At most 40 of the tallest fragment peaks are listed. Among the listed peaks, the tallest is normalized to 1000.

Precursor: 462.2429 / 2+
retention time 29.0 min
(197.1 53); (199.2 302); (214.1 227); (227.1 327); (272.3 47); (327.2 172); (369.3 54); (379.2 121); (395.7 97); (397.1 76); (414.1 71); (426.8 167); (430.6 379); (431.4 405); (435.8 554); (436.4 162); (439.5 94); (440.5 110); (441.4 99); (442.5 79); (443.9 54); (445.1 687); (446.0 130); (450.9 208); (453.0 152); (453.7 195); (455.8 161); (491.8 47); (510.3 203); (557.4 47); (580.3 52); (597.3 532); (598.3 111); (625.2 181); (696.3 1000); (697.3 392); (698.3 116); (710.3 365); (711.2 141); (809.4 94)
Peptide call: VNISMFGR
Certainty: 99%
Modifications: none; Chemical formula: C40H66N12O11S; Monoisotopic mass: 922.4695 Da; Error: +1.9 ppm; Share of listed intensity explained: 25%; Bonds covered: 4 of 7; Protein: Transcription termination/antitermination protein NusG (nusG, A0AAC9QTX5); Residues: 155-162; Species: Eubacterium limosum; Precursor neutral mass: 922.471 Da
Assignments: 197.1 b2-NH3+; 214.1 b2+; 327.2 b3+; 379.2 y3+; 397.1 b4-NH3+; 414.1 b4+; 510.3 y4+; 580.3 y5-NH3+; 597.3 y5+; 598.3 y5+ isotope; 710.3 y6+; 711.2 y6+ isotope

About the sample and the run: The sample under study is from Eubacterium limosum. The sample: strain: ATCC 8486; genome: CP019962.1; material: cells; treatment: gamma-butyrobetaine as growth substrate; dose: 50 mM; medium: defined anaerobic low salt medium. Cleavage enzyme: trypsin. Acquired on Orbitrap Fusion. MS2 resolution: low (0.5 m/z tolerance).